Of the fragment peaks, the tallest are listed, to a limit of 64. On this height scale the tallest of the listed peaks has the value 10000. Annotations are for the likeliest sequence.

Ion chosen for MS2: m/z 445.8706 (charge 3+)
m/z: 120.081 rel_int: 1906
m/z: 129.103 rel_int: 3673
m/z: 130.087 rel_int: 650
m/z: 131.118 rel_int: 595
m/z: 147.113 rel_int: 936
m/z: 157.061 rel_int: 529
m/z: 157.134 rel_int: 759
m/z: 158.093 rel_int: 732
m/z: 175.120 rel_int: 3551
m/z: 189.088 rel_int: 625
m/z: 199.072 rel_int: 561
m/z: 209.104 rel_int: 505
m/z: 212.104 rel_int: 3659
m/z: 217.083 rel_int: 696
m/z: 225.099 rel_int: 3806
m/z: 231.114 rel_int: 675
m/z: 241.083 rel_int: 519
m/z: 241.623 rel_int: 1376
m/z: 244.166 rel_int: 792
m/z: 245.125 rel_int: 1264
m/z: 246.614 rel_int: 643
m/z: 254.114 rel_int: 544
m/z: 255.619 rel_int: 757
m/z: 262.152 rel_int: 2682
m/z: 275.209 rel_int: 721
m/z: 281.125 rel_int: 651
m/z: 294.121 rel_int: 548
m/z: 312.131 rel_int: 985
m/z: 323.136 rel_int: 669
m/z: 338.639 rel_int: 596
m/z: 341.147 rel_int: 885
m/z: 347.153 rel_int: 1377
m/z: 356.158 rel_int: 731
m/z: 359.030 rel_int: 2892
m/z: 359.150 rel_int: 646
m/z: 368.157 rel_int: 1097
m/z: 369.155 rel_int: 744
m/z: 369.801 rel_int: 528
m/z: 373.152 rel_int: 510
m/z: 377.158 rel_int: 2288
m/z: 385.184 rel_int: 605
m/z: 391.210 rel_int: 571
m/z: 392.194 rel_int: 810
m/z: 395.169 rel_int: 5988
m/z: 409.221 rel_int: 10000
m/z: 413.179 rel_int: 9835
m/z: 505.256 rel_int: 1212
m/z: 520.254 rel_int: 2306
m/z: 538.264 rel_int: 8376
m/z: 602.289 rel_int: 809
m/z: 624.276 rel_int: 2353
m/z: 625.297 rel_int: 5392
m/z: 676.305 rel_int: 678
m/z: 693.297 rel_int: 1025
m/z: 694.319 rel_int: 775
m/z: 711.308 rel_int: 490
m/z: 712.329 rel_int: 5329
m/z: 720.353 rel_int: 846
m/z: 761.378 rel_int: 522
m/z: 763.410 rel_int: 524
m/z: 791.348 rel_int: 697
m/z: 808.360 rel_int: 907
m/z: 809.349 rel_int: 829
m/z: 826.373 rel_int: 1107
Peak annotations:
175.120  y1 +R
262.152  y2 +S
409.221  y3 +F
538.264  y4 +E
625.297  y5 +S
712.329  y6 +S
826.373  y7 +N
225.099  b2 +HS
312.131  b3 +S
413.179  b4 +T
255.619  b5 2+ +P
624.276  b6 +N
711.308  b7 +S
356.158  b7 2+
158.093  y1-NH3
245.125  y2-NH3
391.210  y3-H2O
392.194  y3-NH3
520.254  y4-H2O
694.319  y6-H2O
808.360  y7-H2O
809.349  y7-NH3
294.121  b3-H2O
395.169  b4-H2O
246.614  b5-H2O 2+
693.297  b7-H2O
347.153  b7-H2O 2+
385.184  a4
189.088  internal-ST
199.072  internal-SE-H2O
212.104  internal-PN
217.083  internal-SE
120.081  Imm-F
Peptide: HSSTPNSSEFSR (99%)
Calculated mass: 1334.5851 Da | Share of listed intensity explained: 74% | Backbone bonds with an ion: 10 of 11 | Observed mass: 1334.590 Da

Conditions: Organism: Homo sapiens. Recorded for this sample: strain: A375 melanoma cell line; material: cells; extract: streptavidin enrichment of biotinylated proteins. Proteolysis was carried out with trypsin. The measurements used Q Exactive as the mass spectrometer and HCD for fragmentation.